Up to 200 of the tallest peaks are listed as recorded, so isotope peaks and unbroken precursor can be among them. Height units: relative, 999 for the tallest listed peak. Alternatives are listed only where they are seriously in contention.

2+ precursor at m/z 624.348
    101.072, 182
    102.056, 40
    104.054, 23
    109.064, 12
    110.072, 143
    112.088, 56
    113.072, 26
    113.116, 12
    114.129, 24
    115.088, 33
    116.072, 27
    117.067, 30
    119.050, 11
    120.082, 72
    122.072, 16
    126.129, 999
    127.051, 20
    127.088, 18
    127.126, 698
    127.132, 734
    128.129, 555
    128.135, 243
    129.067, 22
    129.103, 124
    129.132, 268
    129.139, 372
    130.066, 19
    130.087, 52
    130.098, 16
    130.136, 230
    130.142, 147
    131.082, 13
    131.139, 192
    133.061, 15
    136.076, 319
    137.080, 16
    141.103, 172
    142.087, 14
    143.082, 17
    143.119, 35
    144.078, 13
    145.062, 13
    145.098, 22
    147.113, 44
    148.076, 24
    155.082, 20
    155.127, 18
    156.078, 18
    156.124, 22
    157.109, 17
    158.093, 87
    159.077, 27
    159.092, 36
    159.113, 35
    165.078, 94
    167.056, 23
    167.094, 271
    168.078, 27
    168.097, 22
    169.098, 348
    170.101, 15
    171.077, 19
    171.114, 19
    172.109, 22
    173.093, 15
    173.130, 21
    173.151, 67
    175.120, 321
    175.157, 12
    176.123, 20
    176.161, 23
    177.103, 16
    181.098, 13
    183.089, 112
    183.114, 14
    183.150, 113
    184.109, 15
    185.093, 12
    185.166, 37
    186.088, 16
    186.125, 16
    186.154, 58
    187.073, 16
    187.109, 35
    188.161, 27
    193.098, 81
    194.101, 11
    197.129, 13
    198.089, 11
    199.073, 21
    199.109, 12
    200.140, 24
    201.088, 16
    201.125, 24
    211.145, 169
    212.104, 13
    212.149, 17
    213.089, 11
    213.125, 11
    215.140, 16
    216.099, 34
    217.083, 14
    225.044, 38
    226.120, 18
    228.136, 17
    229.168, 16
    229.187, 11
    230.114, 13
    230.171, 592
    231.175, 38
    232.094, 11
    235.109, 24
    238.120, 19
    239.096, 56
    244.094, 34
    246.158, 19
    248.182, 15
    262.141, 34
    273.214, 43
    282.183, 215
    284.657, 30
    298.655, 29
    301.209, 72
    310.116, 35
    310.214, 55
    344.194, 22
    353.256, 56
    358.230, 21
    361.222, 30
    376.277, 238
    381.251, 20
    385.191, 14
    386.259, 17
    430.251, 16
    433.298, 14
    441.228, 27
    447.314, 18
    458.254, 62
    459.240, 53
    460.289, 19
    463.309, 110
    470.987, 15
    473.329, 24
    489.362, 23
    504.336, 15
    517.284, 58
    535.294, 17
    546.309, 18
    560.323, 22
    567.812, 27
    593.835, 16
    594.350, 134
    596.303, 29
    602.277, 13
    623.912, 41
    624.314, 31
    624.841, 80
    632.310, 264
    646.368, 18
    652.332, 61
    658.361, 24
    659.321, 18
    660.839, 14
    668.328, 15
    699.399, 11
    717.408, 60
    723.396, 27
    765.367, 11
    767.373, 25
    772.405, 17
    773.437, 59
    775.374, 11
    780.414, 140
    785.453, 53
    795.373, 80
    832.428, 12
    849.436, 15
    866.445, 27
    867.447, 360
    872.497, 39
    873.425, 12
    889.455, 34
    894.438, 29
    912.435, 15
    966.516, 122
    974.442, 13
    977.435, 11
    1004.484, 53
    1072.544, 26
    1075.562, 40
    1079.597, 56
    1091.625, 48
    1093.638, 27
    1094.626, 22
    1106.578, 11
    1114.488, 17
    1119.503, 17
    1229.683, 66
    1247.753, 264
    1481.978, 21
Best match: APLVSGEMSK[+229.1629] [99%]
Bond coverage: 8 of 9
From protein: ABC-type transporter, periplasmic component: HAAT family (H16_A3630, Q0K5N4)
Measured neutral mass: 1246.681 Da
Assigned peaks: E immonium 102.06, M immonium 104.05, reporter 126.13, reporter 127.13, reporter 127.13, reporter 128.13, reporter 128.14, reporter 129.13, reporter 129.14, reporter 130.14, reporter 130.14, reporter 131.14, a2 141.10, b2 169.10, b2 iso1 170.10, intact tag 230.17, intact tag iso1 231.18, b3 282.18, int PLV 310.21, a4 353.26, y1 376.28, b4 381.25, y2 463.31, y3 594.35, y4 723.40, b8-H2O 767.37, y5 780.41, y6-H2O 849.44, y6 867.45, y7 966.52, y8 1079.60

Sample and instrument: Derived from Cupriavidus necator H16. Sample conditions: strain: H16; material: cells. Proteins were cut into peptides with trypsin. Source instrument: Q Exactive. These are deconvoluted peaks, so an ion of higher charge, the precursor included, can appear at its 1+ m/z.